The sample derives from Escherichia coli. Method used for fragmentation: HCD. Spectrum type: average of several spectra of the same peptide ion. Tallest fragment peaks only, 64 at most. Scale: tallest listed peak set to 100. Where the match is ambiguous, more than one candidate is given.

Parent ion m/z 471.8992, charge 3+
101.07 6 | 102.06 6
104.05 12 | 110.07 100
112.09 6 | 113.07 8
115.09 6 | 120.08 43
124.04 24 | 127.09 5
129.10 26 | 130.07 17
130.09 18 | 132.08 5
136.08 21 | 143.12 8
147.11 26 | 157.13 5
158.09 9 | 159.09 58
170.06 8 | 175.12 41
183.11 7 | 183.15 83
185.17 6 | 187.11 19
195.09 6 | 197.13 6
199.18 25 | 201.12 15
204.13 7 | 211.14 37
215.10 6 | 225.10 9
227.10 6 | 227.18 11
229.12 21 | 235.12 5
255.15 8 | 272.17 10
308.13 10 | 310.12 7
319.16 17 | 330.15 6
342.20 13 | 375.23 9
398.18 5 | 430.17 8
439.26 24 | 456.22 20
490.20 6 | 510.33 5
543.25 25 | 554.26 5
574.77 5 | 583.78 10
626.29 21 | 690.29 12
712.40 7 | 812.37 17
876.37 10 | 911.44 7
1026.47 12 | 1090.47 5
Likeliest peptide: PLLDVWM[Oxidation]SHGDK [confident, 99%]
Modified residues: oxidation on M7
Elemental formula: C63H96N16O19S
Calculated monoisotopic mass: 1412.6758 Da
Bond coverage: 9 of 11
Order not fixed by the main ion series: P1-L2, G10-D11
Explained peaks: 110.07 -> imm H, 183.15 -> a2+, 159.09 -> imm W, 211.14 -> b2+, 147.11 -> y1+, 129.10 -> y1-H2O+, 543.25 -> y5+, 199.18 -> internal LL-CO, 439.26 -> b4+, 626.29 -> y6-CH4SO+, 229.12 -> internal LD, 456.22 -> y4+, 187.11 -> internal DV-CO, 130.09 -> y1-NH3+, 812.37 -> y7-CH4SO+, 319.16 -> y3+, 201.12 -> internal LD-CO, 342.20 -> internal LLD, 690.29 -> y6+, 104.05 -> imm M, 1026.47 -> y9-CH4SO+, 227.18 -> internal LL, 876.37 -> y7+, 225.10 -> internal SH, 430.17 -> y7-NH3++, 310.12 -> internal HGD, 911.44 -> y8-CH4SO+, 195.09 -> internal HG, 215.10 -> internal DV, 1090.47 -> y9+